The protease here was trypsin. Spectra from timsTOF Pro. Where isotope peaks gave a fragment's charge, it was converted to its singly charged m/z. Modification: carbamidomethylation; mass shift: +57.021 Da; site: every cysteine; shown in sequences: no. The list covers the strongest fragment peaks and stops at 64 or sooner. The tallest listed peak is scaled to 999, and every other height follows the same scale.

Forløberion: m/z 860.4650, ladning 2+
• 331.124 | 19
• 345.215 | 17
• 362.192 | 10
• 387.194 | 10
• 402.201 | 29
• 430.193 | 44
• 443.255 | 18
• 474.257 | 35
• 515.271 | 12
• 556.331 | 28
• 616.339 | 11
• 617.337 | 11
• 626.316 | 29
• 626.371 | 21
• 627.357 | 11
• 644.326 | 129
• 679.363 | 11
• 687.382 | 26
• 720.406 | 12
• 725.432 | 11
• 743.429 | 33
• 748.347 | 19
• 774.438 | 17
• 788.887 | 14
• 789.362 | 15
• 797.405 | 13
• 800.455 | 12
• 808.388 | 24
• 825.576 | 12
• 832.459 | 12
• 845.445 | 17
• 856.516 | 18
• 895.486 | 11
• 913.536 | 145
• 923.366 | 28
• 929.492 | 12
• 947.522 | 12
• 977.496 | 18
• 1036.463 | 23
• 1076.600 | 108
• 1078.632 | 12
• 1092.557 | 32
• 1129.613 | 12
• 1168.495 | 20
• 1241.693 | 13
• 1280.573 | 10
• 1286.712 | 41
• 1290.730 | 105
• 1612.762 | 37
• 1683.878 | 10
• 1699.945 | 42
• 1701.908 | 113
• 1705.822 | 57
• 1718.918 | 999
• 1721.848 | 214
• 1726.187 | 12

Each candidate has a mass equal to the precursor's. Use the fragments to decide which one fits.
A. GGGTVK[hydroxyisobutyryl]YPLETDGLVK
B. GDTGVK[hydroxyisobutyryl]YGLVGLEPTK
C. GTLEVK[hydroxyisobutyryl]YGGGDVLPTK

B
b and y ions matched in the spectrum: 0 for A, 12 for B and 1 for C.

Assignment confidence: good, 90%
Interpreted peaks: b4 (331.124), y3 (345.215), a5 (402.201), b5 (430.193), y4 (474.257), b6-H2O (626.316), b6 (644.326), y7 (743.429), y14²⁺ (774.438), y8 (856.516), y9 (913.536), b9 (977.496), y10 (1076.600), y11 (1290.730)